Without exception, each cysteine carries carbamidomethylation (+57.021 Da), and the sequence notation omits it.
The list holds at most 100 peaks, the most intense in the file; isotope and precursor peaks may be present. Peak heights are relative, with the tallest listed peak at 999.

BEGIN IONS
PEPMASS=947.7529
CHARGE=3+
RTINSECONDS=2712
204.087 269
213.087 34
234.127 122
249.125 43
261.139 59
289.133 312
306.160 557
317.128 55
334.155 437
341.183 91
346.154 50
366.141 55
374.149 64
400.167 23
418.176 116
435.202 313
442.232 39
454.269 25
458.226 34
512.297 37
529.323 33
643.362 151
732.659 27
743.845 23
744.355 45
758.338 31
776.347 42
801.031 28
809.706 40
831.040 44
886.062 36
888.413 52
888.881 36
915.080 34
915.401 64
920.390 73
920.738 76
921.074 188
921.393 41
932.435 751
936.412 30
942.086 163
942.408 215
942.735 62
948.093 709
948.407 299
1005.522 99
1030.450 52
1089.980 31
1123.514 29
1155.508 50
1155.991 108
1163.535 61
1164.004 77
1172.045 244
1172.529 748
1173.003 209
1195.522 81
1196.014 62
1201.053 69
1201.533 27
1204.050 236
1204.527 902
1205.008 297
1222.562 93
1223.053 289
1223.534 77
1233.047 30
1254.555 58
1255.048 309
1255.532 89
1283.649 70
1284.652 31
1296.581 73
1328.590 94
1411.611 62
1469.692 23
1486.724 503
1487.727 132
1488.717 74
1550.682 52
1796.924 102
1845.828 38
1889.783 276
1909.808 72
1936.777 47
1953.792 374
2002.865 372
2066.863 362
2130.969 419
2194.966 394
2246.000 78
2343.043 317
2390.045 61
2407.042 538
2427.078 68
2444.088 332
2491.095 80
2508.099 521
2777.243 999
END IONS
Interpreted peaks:
* 529.323 = y4
* 643.362 = y5 +N
* 932.435 = y7 +CE
* 1550.682 = y12
* 920.390 = y14 2+ +CE
* 1953.792 = y15 +N
* 2066.863 = y16 +L
* 2194.966 = y17 +K
* 1155.508 = y18 2+ +D
* 2407.042 = y19 +P
* 2508.099 = y20 +T
* 1254.555 = y20 2+
* 334.155 = b2 +WF
* 435.202 = b3 +T
* 1909.808 = b15
* 512.297 = y4-NH3
* 915.401 = y7-NH3
* 1030.450 = y8-NH3
* 1889.783 = y15-CH4SO
* 1936.777 = y15-NH3
* 2002.865 = y16-CH4SO
* 2130.969 = y17-CH4SO
* 2246.000 = y18-CH4SO
* 2343.043 = y19-CH4SO
* 2390.045 = y19-NH3
* 1195.522 = y19-NH3 2+
* 2444.088 = y20-CH4SO
* 2491.095 = y20-NH3
* 888.881 = b14-H2O 2+
* 306.160 = a2
* 942.086 = precursor-NH3 3+
* 341.183 = internal-PDK
* 442.232 = internal-TPDK
* 454.269 = internal-PDKL
* 1196.014 = y19-NH3 2+ M+1
Assignment: WFTPDKLNCENEM[Oxidation]LDCENPTRR
P(correct): 99%
Lower-ranked matches: none close
Mods: oxidation on M13
Monoisotopic mass: 2840.2316 Da
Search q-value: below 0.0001
From protein: Multicopper oxidase (SMACR_03042, A0A8S8ZTW7)
Observed mass: 2840.237 Da
Order not shown by the fragments: W1-F2, C9-E10, N11-D15, C16-E17, P19-R22

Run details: This sample is of Sordaria macrospora origin. The sample: strain: R19027 (wild type); genotype: wild type; genome: PRJNA391581; material: mycelium; time: 7 days; medium: BMM liquid medium; method: trypsin digestion, pH 8. The protease here was trypsin.